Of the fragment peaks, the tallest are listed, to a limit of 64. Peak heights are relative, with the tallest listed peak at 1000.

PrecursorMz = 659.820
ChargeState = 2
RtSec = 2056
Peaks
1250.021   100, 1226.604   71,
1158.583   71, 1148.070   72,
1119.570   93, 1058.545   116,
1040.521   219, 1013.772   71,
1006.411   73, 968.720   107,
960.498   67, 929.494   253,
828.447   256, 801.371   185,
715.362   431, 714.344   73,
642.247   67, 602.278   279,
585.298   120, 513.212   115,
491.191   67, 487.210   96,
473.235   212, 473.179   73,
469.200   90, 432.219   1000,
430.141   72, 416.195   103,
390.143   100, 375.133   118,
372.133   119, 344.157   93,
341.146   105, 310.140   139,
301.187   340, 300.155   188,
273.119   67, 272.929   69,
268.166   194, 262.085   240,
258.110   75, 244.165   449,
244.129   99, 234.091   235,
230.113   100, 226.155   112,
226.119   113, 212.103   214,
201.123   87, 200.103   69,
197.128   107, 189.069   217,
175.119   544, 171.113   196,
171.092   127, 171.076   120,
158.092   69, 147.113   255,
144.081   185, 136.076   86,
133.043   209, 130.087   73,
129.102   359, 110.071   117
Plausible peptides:
  C(cam)TQTLLEGDGPK	0.99
Backbone bonds with an ion: 9 of 11
Protein match: Cellular retinoic acid-binding protein 1 (CRABP1, P29762)
Position in protein: 96-107
Species: Homo sapiens
Observed mass: 1317.625 Da
Ions assigned: 147.11 -> y1; 244.17 -> y2; 301.19 -> y3; 473.24 -> y5; 602.28 -> y6; 715.36 -> y7; 828.45 -> y8; 929.49 -> y9; 262.09 -> b2; 390.14 -> b3; 491.19 -> b4; 129.10 -> y1-H2O; 130.09 -> y1-NH3; 226.16 -> y2-H2O; 1040.52 -> y10-NH3; 372.13 -> b3-H2O; 473.18 -> b4-H2O; 133.04 -> a1; 234.09 -> a2; 300.16 -> LEG internal

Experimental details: Sample origin: Homo sapiens. Recorded for this sample: clinical group: histologically normal; time: adult; material: retina; extract: basic reversed-phase peptide fractionation; method: basic reversed-phase fractionation, LTQ Orbitrap Elite; fraction: 19. Which fragmentation method? HCD.